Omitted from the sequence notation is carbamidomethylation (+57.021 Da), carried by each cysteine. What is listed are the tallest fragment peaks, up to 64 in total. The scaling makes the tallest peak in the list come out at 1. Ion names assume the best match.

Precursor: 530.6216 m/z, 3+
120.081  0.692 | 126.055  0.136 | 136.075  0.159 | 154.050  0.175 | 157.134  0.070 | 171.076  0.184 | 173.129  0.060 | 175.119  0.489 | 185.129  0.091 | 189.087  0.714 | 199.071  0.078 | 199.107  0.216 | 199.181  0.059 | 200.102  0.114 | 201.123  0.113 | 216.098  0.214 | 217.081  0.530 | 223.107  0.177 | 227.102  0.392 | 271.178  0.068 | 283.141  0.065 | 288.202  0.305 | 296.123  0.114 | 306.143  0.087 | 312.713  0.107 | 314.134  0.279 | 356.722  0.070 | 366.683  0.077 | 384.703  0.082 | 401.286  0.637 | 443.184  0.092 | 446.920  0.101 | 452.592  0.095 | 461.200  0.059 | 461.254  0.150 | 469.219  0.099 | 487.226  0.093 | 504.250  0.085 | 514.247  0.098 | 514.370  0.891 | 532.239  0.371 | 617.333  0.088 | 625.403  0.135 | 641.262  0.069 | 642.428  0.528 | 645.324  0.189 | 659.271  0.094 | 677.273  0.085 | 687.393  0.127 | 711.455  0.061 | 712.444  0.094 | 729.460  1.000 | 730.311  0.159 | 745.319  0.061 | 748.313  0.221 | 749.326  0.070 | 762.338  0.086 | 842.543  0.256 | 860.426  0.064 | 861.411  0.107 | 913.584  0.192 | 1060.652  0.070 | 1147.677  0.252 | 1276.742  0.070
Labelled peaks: 175.119 [y_1 +R], 288.202 [y_2 +L], 401.286 [y_3 +I], 514.370 [y_4 +L], 642.428 [y_5 +Q], 729.460 [y_6 +S], 842.543 [y_7 +L], 913.584 [y_8 +A], 1060.652 [y_9 +F], 1147.677 [y_10 +S], 687.393 [y_12²⁺ +PE], 217.081 [b_2 +SE], 314.134 [b_3 +P], 677.273 [b_6 +ESF], 748.313 [b_7 +A], 271.178 [y_2-NH3], 625.403 [y_5-NH3], 711.455 [y_6-H2O], 356.722 [y_6-NH3²⁺], 199.071 [b_2-H2O], 296.123 [b_3-H2O], 659.271 [b_6-H2O], 189.087 [a_2], 157.134 [int(AL-CO)], 173.129 [int(LS-CO)], 185.129 [int(AL)], 199.107 [int(EP-CO)], 201.123 [int(LS)], 216.098 [int(SQ)], 227.102 [int(EP)], 306.143 [int(SFA)], 461.200 [int(PESF)], 532.239 [int(PESFA)], 645.324 [int(PESFAL)], 120.081 [Imm-F]
Peptide call: SEPESFALSQLILR
Estimated probability: 99%
Mods: none
Molecular formula: C71H116N18O23
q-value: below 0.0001
Precursor neutral mass: 1588.843 Da
Order taken from the database: S1-E2

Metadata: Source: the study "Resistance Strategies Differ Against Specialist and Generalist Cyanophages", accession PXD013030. Sample conditions: organism: Synechococcus; treatment: uninfected. The proteins underwent trypsin digestion. Acquired on Q Exactive with HCD.